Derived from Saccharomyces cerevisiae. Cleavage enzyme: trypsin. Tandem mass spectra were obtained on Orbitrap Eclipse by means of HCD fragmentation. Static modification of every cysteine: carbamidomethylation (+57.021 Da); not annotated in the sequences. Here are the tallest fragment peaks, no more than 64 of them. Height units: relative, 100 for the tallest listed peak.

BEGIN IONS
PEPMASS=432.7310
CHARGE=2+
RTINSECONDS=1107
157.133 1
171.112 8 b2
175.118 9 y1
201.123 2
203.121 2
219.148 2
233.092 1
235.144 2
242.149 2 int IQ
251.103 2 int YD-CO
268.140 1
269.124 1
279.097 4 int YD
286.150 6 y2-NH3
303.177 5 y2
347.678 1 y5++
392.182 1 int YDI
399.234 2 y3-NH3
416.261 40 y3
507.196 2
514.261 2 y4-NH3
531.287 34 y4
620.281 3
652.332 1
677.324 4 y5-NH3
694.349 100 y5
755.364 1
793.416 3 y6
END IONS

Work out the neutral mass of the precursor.
863.447 Da = 2 × (m/z − 1.00728).

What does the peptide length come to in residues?
7 residues in total.

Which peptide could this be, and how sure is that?
AVYDIQR
Probability correct: 99%

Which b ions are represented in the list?
b2.

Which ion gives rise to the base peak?
The annotation at m/z 694.349 is y5, which stands for the last 5 residues (YDIQR), charge 1+.

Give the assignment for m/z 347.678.
m/z 347.678 is identified as y5++, representing the last 5 residues (YDIQR), charge 2+.